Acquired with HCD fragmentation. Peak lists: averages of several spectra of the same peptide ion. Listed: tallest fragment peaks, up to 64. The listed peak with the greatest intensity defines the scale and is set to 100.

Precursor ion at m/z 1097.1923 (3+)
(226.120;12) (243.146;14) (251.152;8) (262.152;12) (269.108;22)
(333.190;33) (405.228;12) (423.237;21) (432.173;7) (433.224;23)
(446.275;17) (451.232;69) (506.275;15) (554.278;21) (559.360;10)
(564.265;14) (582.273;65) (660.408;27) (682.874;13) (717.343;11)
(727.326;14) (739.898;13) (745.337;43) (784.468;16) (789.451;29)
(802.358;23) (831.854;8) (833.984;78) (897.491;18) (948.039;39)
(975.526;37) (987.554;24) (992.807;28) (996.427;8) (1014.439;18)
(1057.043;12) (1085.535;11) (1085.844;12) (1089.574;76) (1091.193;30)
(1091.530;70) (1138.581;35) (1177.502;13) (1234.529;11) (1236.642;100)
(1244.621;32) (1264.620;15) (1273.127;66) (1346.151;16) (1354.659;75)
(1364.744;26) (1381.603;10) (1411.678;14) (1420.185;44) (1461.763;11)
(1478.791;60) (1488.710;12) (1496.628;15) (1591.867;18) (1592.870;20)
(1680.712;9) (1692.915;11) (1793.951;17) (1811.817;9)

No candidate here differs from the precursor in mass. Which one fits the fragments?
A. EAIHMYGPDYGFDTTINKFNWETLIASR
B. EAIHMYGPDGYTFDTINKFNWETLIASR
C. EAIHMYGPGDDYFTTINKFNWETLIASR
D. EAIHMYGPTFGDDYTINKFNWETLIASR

Answer: A

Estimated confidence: 0.99
Peak annotations: 262.152 [y_2] | 333.190 [y_3] | 446.275 [y_4] | 559.360 [y_5] | 660.408 [y_6] | 789.451 [y_7] | 975.526 [y_8] | 1089.574 [y_9] | 1236.642 [y_10] | 1364.744 [y_11] | 682.874 [y_11^2] | 1478.791 [y_12] | 739.898 [y_12^2] | 1591.867 [y_13] | 1692.915 [y_14] | 1793.951 [y_15] | 897.491 [y_15^2] | 1057.043 [y_18^2] | 1138.581 [y_19^2] | 1244.621 [y_21^2] | 1273.127 [y_22^2] | 1354.659 [y_23^2] | 1420.185 [y_24^2] | 1488.710 [y_25^2] | 992.807 [y_25^3] | 451.232 [b_4] | 226.120 [b_4^2] | 582.273 [b_5] | 745.337 [b_6] | 802.358 [b_7] | 1014.439 [b_9] | 1177.502 [b_10] | 1234.529 [b_11] | 1381.603 [b_12] | 1496.628 [b_13] | 1811.817 [b_16] | 1461.763 [y_12-NH3] | 1264.620 [y_22-NH3^2] | 1346.151 [y_23-NH3^2] | 1411.678 [y_24-NH3^2] | 433.224 [b_4-H2O] | 564.265 [b_5-H2O] | 727.326 [b_6-H2O] | 996.427 [b_9-H2O] | 1680.712 [b_15-H2O] | 423.237 [a_4] | 554.278 [a_5] | 717.343 [a_6] | 1091.193 [precursor-H2O^3] | 1091.530 [precursor-NH3^3] | 243.146 [NK internal] | 251.152 [IH internal] | 269.108 [HM internal] | 432.173 [HMY internal] | 1592.870 [y_13 isotope]